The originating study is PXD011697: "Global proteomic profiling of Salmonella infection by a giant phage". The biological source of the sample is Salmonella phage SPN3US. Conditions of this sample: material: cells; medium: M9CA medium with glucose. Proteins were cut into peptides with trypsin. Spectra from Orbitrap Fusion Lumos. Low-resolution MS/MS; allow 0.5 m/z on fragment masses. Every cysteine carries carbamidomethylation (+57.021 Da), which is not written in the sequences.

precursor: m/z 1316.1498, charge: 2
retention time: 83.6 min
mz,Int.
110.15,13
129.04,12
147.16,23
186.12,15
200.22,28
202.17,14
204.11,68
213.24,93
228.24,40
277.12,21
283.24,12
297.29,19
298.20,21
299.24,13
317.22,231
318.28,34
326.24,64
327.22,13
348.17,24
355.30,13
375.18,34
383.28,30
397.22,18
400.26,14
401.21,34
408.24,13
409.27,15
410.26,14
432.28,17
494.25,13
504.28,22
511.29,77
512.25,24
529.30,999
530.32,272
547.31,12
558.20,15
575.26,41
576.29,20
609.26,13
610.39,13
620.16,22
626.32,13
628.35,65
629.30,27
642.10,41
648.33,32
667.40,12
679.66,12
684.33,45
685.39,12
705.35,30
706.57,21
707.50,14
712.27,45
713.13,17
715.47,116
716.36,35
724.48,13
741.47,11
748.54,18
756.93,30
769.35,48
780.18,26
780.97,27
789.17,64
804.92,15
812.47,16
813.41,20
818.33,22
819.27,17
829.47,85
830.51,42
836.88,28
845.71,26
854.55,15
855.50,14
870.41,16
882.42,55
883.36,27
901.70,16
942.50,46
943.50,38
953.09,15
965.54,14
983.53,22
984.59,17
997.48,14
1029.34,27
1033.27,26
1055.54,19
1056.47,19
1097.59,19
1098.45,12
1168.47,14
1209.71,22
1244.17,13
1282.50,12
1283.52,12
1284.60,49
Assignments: y1 (147.16) | y2 (204.11) | y3 (317.22) | y5 (529.30) | y6 (628.35) | y7 (715.47) | y8 (829.47) | y9 (942.50) | b2 (228.24) | b3 (375.18) | b4 (504.28) | b5 (575.26) | b6 (712.27) | b7 (769.35) | b8 (882.42) | b9 (983.53) | y5-H2O (511.29) | a2 (200.22) | a6 (684.33) | y5 isotope (530.32) | b5 isotope (576.29) | y6 isotope (629.30) | b6 isotope (713.13) | y7 isotope (716.36) | y8 isotope (830.51) | b8 isotope (883.36)
Hits:
#1 NIM[+15.9949]EAHGLTNANFM[+15.9949]IINSVPDLGK, near certain
Mods: oxidation on M3 and oxidation on M14
Elemental formula: C113H183N31O37S2
Precursor mass error: +0.7 ppm
Explained intensity: 62%
Bonds covered: 16 of 23
Observed mass: 2630.285 Da
Residues the ladder does not order: N1-I2, N10-I15, P20-D21